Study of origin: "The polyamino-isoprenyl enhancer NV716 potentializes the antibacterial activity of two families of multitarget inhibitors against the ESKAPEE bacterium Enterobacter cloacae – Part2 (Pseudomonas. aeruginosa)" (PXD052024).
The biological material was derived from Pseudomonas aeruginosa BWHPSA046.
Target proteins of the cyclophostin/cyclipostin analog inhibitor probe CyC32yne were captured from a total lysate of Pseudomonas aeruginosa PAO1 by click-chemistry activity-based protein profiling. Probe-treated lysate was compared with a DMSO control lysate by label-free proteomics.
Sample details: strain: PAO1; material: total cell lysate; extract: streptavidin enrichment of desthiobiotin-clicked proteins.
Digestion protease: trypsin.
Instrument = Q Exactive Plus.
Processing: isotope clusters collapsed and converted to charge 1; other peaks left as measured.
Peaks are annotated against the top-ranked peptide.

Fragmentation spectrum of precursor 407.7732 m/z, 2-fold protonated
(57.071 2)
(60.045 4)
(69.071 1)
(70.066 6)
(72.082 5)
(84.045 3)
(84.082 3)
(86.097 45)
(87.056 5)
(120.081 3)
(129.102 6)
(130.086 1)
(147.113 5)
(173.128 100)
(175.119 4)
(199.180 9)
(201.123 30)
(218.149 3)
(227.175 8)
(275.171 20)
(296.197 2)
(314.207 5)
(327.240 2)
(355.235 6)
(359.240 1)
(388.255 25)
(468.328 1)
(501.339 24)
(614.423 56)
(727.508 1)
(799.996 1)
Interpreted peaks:
y1 +K: 147.113
y2 +A: 218.149
y3 +G: 275.171
y4 +I: 388.255
y5 +L: 501.339
y6 +L: 614.423
y7 +L: 727.508
b2 +SL: 201.123
b3 +L: 314.207
y1-H2O: 129.102
y1-NH3: 130.086
b3-H2O: 296.197
a1: 60.045
a2: 173.128
int(LL-CO): 199.180
int(LL): 227.175
int(LIGA): 355.235
imm K-NH3: 84.082
imm L/I: 86.097
Likeliest peptide: SLLLIGAK - secure
Calculated monoisotopic mass: 813.5324 Da
Source protein: Ornithine carbamoyltransferase, catabolic (arcB, P08308)
Precursor neutral mass: 813.532 Da
Cleavage: one end was not made by the enzyme
Order taken from the database: none